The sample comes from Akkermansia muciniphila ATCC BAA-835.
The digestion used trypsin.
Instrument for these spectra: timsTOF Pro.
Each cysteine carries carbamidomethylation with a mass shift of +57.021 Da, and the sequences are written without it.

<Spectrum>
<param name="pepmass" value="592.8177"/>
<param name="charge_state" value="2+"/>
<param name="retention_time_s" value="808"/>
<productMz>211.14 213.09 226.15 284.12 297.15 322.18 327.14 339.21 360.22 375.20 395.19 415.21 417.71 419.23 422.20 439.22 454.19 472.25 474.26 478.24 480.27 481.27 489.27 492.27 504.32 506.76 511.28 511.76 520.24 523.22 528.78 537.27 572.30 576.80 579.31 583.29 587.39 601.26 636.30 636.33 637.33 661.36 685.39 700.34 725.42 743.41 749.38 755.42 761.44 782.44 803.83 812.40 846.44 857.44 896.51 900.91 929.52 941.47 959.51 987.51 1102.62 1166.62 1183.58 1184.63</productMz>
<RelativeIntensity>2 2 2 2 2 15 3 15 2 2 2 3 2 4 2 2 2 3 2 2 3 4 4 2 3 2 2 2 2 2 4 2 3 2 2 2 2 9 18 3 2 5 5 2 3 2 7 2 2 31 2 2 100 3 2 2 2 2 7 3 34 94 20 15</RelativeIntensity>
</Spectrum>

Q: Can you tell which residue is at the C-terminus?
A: Lysine, written K.

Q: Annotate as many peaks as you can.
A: 322.18 b(3)-NH3 | 339.21 b(3) | 375.20 y(6)++ | 415.21 y(7)-NH3++ | 419.23 b(4)-NH3 | 480.27 y(8)++ | 489.27 y(4) | 528.78 y(9)++ | 572.30 y(5)-CH4SO | 601.26 internal PLM[Oxidation]EN | 636.30 y(5) | 685.39 y(6)-CH4SO | 749.38 y(6) | 782.44 y(7)-CH4SO | 846.44 y(7) | 959.51 y(8) | 1184.63 parent

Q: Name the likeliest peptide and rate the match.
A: QPIPLM[Oxidation]ENVK [confident]

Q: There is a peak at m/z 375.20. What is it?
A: It is y(6)++ at m/z 375.20: the last 6 residues (LMENVK), charge 2+.

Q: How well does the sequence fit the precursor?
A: Taking 592.8208 as the calculated m/z, the error equals -5.3 ppm.

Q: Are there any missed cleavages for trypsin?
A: It has none.